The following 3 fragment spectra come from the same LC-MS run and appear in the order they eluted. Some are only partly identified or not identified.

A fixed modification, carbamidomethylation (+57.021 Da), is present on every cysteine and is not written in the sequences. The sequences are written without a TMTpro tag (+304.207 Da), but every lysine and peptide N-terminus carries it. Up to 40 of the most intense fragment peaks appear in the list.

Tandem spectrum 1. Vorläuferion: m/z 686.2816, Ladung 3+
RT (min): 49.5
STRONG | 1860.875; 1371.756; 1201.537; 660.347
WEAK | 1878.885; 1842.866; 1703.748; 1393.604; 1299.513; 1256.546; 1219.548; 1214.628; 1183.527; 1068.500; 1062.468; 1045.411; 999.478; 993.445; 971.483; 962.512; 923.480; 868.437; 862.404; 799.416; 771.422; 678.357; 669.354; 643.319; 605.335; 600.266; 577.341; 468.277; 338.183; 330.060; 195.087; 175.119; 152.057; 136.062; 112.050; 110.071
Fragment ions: 660.347 [y6-98] | 1201.537 [b8-98] | 868.437 [b5-98] | 110.071 [imm H] | 771.422 [a4] | 605.335 [b2] | 468.277 [b1] | 799.416 [b4] | 175.119 [y1] | 999.478 [b6-98] | 338.183 [y2] | 862.404 [y8-98] | 993.445 [y9-98] | 1299.513 [b8] | 195.087 [int(HG)] | 577.341 [a2]
Peptide candidates: {"YHGHS[Phospho]MSDPGVS[Phospho]YR": "confident"}
Chemical formula: C76[13C]7H124N22[15N]2O31P2S | Calculated mass: 2055.8236 Da | Mass error: -0.3 ppm

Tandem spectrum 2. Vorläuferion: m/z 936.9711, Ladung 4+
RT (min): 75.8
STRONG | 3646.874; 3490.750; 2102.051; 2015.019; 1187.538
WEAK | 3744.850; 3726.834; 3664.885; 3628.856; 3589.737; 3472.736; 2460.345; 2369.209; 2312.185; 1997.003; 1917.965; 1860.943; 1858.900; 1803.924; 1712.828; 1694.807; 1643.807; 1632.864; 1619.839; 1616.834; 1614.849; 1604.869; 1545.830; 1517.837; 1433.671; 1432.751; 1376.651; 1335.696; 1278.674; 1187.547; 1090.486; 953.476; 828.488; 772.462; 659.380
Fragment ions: 2015.019 [y21] | 1187.538 [y15] | 2102.051 [y22] | 3744.850 [p] | 1803.924 [y18] | 1632.864 [b13-98] | 1335.696 [b10-98] | 1712.828 [b13-18] | 3472.736 [b33-98] | 1917.965 [y20] | 1860.943 [y19] | 1545.830 [b12-98] | 2312.185 [y24] | 1433.671 [b10] | 828.488 [int(PGGPSK)] | 1278.674 [b9-98] | 1376.651 [b9] | 659.380 [b3-98] | 2369.209 [y25] | 772.462 [b4-98] | 953.476 [b5-18] | 1643.807 [b12] | 1619.839 [y16] | 1997.003 [y21-18] | 2460.345 [b19-98] | 1432.751 [b11-98] | 1090.486 [y14]
Peptide candidates: {"RES[Phospho]LTSFGNGPLSPGGPSKPGGGGGGPGSGSTSR": "likely"}

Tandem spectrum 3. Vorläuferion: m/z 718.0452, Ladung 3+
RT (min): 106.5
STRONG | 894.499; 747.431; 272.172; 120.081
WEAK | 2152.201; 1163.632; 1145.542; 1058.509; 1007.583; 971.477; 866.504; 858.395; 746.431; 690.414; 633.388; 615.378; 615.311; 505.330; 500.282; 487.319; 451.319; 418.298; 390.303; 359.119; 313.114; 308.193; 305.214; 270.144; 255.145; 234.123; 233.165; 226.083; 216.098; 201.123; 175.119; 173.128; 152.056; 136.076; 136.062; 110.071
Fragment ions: 272.172 [y2] | 747.431 [b4] | 120.081 [imm F] | 894.499 [b5] | 633.388 [b3] | 418.298 [b1] | 858.395 [y7] | 175.119 [y1] | 1145.542 [y10] | 505.330 [b2] | 866.504 [a5] | 1058.509 [y9] | 305.214 [tag ion] | 255.145 [y2-17] | 1163.632 [b8-18] | 201.123 [int(LS)] | 390.303 [a1] | 615.378 [b3-18] | 1007.583 [b6] | 487.319 [b2-18] | 216.098 [int(SQ)] | 971.477 [y8] | 615.311 [y5] | 500.282 [y4] | 173.128 [int(LS-28)] | 359.119 [int(NED)]
Peptide candidates: {"ISQNFLSSINEDIDPR": "confident"}
Chemical formula: C87[13C]7H151N23[15N]2O32 | Calculated mass: 2151.1133 Da | Mass error: +0.2 ppm | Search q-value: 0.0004

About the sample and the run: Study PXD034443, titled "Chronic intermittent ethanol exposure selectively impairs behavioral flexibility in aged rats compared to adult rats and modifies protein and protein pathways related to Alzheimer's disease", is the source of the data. Sample origin: Rattus norvegicus. Proteolysis was carried out with trypsin. Measured on Q Exactive HF.